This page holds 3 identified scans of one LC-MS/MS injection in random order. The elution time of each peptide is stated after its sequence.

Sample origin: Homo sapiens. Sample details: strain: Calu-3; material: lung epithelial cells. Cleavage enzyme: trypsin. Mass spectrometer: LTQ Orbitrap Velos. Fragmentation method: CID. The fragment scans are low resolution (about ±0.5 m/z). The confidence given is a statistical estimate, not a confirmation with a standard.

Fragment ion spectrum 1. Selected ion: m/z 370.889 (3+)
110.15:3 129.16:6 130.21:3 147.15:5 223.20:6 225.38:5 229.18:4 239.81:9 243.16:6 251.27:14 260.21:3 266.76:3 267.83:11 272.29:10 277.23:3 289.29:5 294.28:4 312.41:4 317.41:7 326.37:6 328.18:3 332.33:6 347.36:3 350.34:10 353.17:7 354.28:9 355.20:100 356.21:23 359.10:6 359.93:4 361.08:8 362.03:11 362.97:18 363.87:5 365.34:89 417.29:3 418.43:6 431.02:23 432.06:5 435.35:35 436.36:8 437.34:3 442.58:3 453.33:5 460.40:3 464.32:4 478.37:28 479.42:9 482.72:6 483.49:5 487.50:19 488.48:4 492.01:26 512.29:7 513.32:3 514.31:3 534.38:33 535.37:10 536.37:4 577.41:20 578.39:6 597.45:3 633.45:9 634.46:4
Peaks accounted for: 147.15 y1 +K, 435.35 y3 +C[Carbamidomethyl]K, 534.38 y4 +V, 267.83 y4^2+, 633.45 y5 +V, 431.02 y7^2+ +VQ, 487.50 y8^2+ +I, 251.27 b2 +HI, 350.34 b3 +V, 478.37 b4 +Q, 239.81 b4^2+, 577.41 b5 +V, 289.29 b5^2+, 417.29 y3-18, 332.33 b3-18, 223.20 a2, 365.34 parent-18^3+, 436.36 y3 isotope, 479.42 b4 isotope, 535.37 y4 isotope, 578.39 b5 isotope, 634.46 y5 isotope
Best hit: HIVQVVC[Carbamidomethyl]KK, 99%
RT: 20.3 min

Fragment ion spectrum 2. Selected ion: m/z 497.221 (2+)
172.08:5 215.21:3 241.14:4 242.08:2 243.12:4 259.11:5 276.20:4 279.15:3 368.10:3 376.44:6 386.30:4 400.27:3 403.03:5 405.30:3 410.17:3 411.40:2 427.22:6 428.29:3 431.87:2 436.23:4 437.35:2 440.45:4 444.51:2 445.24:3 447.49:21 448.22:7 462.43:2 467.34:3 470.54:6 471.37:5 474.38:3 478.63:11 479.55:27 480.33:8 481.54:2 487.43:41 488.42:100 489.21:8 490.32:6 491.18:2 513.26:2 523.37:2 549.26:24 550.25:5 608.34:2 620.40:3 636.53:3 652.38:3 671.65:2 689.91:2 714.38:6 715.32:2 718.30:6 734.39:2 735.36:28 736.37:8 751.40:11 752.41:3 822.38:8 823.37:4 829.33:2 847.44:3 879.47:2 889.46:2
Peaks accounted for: 276.20 y2 +EK, 405.30 y3 +E, 549.26 y5 +GS, 735.36 y6 +W, 822.38 y7 +S, 879.47 y8 +G, 172.08 b2 +NG, 445.24 b4 +SW, 847.44 b8, 241.14 b3-18, 427.22 b4-18, 829.33 b8-18, 488.42 parent-18^2+, 550.25 y5 isotope, 736.37 y6 isotope, 823.37 y7 isotope
Best hit: NGSWGSEEK, 99%
RT: 17.7 min

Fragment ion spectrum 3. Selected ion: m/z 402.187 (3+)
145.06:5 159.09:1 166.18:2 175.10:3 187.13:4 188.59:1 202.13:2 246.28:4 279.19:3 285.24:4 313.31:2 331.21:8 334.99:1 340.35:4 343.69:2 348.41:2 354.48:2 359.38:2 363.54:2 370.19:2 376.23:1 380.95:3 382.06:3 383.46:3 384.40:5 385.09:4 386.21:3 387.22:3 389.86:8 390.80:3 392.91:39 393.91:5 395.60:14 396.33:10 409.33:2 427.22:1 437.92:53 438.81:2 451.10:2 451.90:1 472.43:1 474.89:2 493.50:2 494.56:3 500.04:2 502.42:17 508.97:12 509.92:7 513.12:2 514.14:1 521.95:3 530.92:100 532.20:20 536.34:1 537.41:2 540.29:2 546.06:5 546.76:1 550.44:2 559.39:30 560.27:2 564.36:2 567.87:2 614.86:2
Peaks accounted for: 175.10 y1 +R, 343.69 y5^2+, 409.33 y6^2+ +M, 502.42 y8^2+ +EG, 530.92 y9^2+ +G, 559.39 y10^2+ +G, 145.06 b2 +SG, 202.13 b3 +G, 331.21 y2 or b4, 437.92 y7^2+ or b9^2+, 396.33 parent-18^3+
Best hit: SGGEGMEPERR, 99%
RT: 14.5 min